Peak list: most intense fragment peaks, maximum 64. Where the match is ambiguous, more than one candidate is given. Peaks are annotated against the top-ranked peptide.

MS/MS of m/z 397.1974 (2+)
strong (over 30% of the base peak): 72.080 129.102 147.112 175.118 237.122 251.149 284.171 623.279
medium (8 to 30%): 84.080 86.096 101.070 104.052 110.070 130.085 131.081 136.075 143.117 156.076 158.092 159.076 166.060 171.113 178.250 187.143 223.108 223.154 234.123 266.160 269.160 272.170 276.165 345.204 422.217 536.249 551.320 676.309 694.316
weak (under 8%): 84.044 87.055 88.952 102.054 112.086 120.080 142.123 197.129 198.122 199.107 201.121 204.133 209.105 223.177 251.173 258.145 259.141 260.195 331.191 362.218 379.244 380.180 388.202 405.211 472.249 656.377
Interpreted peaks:
175.12 y1
276.17 y2
405.21 y3
536.25 y4
623.28 y5
694.32 y6
171.11 b2
258.15 b3
158.09 y1-17
259.14 y2-17
676.31 y6-18
143.12 a2
72.08 imm(V)
84.04 imm(E-18)
102.05 imm(E)
104.05 imm(M)
112.09 imm(R-17)
Best candidate: VASMETR
Chance of being right: 99%
Mods: none; Chemical formula: C31H56N10O12S; Calculated monoisotopic mass: 792.3800 Da; Backbone bonds with an ion: 6 of 6; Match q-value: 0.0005; Residues the ladder does not order: none

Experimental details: Conditions of this sample: organism: Saccharomyces cerevisiae. The digesting enzyme was trypsin. Dissociation method: HCD.